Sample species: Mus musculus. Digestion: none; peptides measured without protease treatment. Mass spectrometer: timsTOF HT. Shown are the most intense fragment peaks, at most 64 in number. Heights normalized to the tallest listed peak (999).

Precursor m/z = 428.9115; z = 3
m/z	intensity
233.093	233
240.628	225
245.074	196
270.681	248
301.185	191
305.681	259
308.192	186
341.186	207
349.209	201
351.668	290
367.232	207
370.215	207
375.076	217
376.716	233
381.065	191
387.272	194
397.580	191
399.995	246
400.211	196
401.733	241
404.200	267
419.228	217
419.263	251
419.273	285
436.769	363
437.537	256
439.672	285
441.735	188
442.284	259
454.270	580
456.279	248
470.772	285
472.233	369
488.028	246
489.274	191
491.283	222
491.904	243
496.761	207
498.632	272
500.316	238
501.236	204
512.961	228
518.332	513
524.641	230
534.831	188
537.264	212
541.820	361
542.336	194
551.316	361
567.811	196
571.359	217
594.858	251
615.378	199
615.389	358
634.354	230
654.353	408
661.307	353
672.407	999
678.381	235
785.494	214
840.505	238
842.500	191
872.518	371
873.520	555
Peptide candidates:
1. TDPVSIGPVGKSK (prob. 0.99)
Error: +3.2 ppm | Backbone bonds with an ion: 7 of 12 | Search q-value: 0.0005 | Organism: Mus musculus | Measured neutral mass: 1283.713 Da | Residues whose order the peaks leave open: T1-D2, P3-V4, G10-K13
Assigned peaks: y(7) (672.41) | PVSIG internal (454.27) | y(5) (518.33) | y(9) (872.52) | y(9)++ (436.77) | y(4) (419.26) | y(5)-H2O (500.32) | y(8) (785.49) | y(6) (615.38) | y(11)++ (534.83) | y(6)++ (308.19)